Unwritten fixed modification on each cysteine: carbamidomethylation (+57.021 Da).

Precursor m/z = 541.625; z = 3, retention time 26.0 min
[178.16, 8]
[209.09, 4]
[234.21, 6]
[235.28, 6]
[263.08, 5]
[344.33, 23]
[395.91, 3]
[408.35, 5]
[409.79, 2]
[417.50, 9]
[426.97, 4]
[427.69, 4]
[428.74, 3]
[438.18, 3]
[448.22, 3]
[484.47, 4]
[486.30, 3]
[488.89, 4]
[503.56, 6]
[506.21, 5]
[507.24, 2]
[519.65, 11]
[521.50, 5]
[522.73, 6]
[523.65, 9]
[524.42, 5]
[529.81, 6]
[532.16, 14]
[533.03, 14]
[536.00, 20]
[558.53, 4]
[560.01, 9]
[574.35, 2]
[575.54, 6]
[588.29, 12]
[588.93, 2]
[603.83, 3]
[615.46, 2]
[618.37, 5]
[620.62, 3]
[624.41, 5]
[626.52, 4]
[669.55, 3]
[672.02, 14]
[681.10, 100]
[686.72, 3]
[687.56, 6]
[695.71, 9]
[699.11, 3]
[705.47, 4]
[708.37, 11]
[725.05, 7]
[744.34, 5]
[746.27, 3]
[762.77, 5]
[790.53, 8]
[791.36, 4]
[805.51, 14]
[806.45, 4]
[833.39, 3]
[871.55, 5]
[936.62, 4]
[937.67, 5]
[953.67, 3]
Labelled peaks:
y2+ 234.21
y4+ 448.22
y8+ 790.53
y8++ 395.91
y11++ 560.01
y12++ 624.41
y13++ 681.10
b2+ 263.08
b6+ 705.47
b7+ 833.39
b7++ 417.50
b11++ 588.29
b13++ 695.71
y13-H2O++ 672.02
prec-H2O+++ 536.00
y8+ iso1 791.36
Match: VYLELSKDGAVVDSK - high
Mods: none | Elemental formula: C72H119N17O25 | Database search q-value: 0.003

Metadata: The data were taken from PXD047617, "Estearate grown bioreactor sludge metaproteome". Sample details: organism: bioreactor sludge metagenome; material: anaerobic bioreactor sludge; extract: SDS-PAGE gel fraction, trypsin digest; method: nanoLC-MS/MS, LTQ-Orbitrap. Protease for the digest: trypsin. The experiment used CID for fragmentation. Expect fragment mass errors of up to 0.5 m/z.